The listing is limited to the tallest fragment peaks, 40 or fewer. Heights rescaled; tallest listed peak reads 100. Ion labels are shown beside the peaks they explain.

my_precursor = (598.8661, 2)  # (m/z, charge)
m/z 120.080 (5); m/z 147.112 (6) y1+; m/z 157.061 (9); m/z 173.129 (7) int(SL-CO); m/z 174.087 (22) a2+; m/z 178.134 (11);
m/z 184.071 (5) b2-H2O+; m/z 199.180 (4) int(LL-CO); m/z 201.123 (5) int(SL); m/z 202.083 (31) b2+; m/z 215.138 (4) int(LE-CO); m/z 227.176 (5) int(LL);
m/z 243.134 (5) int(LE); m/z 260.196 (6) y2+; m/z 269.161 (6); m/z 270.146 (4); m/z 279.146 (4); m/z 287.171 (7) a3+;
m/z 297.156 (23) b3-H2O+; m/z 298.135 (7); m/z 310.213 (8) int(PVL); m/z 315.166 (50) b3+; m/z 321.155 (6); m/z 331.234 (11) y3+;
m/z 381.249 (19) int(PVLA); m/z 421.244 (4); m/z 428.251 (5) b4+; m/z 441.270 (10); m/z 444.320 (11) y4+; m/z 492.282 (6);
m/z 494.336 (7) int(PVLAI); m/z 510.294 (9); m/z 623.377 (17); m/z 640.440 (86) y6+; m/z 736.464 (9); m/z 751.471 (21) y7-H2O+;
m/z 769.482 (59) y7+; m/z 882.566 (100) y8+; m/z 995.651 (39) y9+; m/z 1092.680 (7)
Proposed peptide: NSLLEPVLAIK
Certainty: very strong, 99%
Lower-ranked matches: nothing close
Elemental formula: C55H97N13O16 | Calculated mass: 1195.7176 Da | Precursor error: +0.0 ppm | Explained intensity: 83% | Bond coverage: 8 of 10 | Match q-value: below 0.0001 | Observed mass: 1195.718 Da | Residues the ladder does not order: N1-S2, P6-V7

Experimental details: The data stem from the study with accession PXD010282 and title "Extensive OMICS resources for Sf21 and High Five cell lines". Species listed for the study: Spodoptera frugiperda and Trichoplusia ni. Sample details: strain: High Five; material: cells; extract: tryptic peptides, high pH reversed-phase prefractionated; method: MaxQuant Andromeda peak list, HCD FTMS. Proteins were digested with trypsin. Charge deconvolution was applied to those fragments whose charge was readable.